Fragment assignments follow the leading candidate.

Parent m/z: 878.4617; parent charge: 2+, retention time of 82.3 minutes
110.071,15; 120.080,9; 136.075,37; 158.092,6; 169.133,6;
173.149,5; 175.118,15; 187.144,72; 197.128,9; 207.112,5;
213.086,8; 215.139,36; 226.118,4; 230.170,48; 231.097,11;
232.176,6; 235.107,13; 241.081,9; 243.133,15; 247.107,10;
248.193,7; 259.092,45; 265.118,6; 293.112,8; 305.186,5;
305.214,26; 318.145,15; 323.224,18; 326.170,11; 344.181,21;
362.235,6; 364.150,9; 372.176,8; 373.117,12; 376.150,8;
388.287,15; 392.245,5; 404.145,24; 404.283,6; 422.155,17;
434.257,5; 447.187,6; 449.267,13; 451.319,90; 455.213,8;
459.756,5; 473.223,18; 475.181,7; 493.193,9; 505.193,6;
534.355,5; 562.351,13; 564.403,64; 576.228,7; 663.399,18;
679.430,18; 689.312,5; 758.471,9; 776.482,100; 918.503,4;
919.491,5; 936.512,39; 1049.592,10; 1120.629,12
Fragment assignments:
y1 +K(+304.21)	451.319
y2 +L	564.403
y3 +D	679.430
y4 +P	776.482
y5 +C(+57.02)	936.512
y6 +I	1049.592
y7 +A	1120.629
b2 +TI	215.139
b3 +E	344.181
b4 +E	473.223
y4-H2O	758.471
y5-H2O	918.503
y5-NH3	919.491
b2-H2O	197.128
b3-H2O	326.170
b4-H2O	455.213
b6-H2O	689.312
a2	187.144
internal YA-CO	207.112
internal PD	213.086
internal EE-CO	231.097
internal YA	235.107
internal EE-H2O	241.081
internal IE	243.133
internal EE	259.092
internal EY-CO	265.118
internal EY	293.112
internal EYA	364.150
internal IEE	372.176
internal C(+57.02)PD	373.117
internal EEY-H2O	404.145
internal EEY	422.155
internal EEYA	493.193
imm. Y	136.075
whole tag	305.214
Candidates:
1. TIEEYAIC(+57.02)PDLK(+304.21) (99%)
Modifications: carbamidomethylation on C8 and a TMTpro tag on K12
Molecular formula: C72[13C]7H127N15[15N]2O25S
Theoretical neutral mass: 1754.9085 Da
Error: +0.2 ppm
Bond coverage: 10 of 11
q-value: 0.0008
Source protein: Phosphoglucomutase-1 (Pgm1, Q9D0F9)
Position in protein: 153-164
Taxon: Mus musculus
Observed mass: 1754.909 Da
Order taken from the database: T1-I2

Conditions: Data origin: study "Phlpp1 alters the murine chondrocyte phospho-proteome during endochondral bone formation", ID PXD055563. The sample was taken from Mus musculus. Enzyme used for proteolysis: trypsin. The spectra were recorded on Orbitrap Fusion Lumos.